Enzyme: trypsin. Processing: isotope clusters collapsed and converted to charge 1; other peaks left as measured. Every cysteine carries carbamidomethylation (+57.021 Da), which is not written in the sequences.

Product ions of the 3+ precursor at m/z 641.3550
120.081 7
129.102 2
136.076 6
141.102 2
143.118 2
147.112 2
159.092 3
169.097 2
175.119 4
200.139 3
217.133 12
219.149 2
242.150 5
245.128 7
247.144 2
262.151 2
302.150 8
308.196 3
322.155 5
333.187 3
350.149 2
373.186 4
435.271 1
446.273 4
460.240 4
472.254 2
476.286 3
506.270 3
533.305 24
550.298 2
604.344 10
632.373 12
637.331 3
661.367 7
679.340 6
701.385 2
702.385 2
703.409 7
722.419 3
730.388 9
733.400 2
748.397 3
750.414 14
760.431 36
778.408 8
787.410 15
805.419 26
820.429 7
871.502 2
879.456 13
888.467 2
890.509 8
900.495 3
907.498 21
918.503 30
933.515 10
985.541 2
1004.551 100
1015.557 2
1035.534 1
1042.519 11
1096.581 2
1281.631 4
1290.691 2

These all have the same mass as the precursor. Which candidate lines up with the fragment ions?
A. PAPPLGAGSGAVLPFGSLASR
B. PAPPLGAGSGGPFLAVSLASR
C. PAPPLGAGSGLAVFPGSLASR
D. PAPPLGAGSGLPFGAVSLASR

Chosen: D (PAPPLGAGSGLPFGAVSLASR). How many b and y ions does each candidate match? 11 for A, 14 for B, 14 for C and 19 for D.

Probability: 99%
Marked peaks: 175.119 -> y1 +R; 262.151 -> y2 +S; 333.187 -> y3 +A; 446.273 -> y4 +L; 632.373 -> y6 +VS; 703.409 -> y7 +A; 760.431 -> y8 +G; 907.498 -> y9 +F; 1004.551 -> y10 +P; 169.097 -> b2 +PA; 476.286 -> b5 +PPL; 533.305 -> b6 +G; 604.344 -> b7 +A; 661.367 -> b8 +G; 748.397 -> b9 +S; 805.419 -> b10 +G; 918.503 -> b11 +L; 1015.557 -> b12 +P; 1290.691 -> b15 +FGA; 730.388 -> b9-H2O; 787.410 -> b10-H2O; 900.495 -> b11-H2O; 141.102 -> a2; 890.509 -> a11; 217.133 -> int PF-CO; 242.150 -> int LGA; 245.128 -> int PF; 302.150 -> int PFG; 308.196 -> int PPL; 373.186 -> int PFGA; 472.254 -> int PFGAV; 120.081 -> imm. F